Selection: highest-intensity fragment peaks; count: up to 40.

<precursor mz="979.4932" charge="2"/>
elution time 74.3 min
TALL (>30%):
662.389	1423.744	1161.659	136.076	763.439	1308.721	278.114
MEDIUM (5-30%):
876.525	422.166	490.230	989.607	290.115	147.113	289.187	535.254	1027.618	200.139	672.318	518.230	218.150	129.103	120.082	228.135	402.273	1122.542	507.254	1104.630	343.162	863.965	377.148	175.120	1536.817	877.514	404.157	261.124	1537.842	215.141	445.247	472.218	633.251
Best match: GSYNIDFGDLLTPYLAAK [90%]
Mods: none | Intensity explained: 88% | Bonds covered: 13 of 17 | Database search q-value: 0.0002 | Taxon: Danio rerio | Order not shown by the fragments: G1-N4, P13-Y14
Matched peaks: y6 662.39 | y13 1423.74 | y11 1161.66 | immonium Y 136.08 | y7 763.44 | y12 1308.72 | internal-YN 278.11 | y8 876.53 | b4 422.17 | internal-NIDF 490.23 | y9 989.61 | b3-H2O 290.12 | y1 147.11 | y3 289.19 | b5 535.25 | y2-H2O 200.14 | b5-NH3 518.23 | y2 218.15 | y1-H2O 129.10 | immonium F 120.08 | internal-NI 228.14 | y4 402.27 | a5 507.25 | y10 1104.63 | internal-NID 343.16 | y14 1536.82 | b4-H2O 404.16 | internal-PY 261.12 | internal-LT 215.14 | internal-PYLA 445.25 | b6-NH3 633.25

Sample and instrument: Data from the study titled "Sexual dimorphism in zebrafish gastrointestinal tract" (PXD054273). The sample was prepared from Danio rerio. The sample: material: gastrointestinal tract. Peptides were generated by digestion with trypsin. Spectra were acquired by HCD fragmentation; the instrument was Q Exactive HF.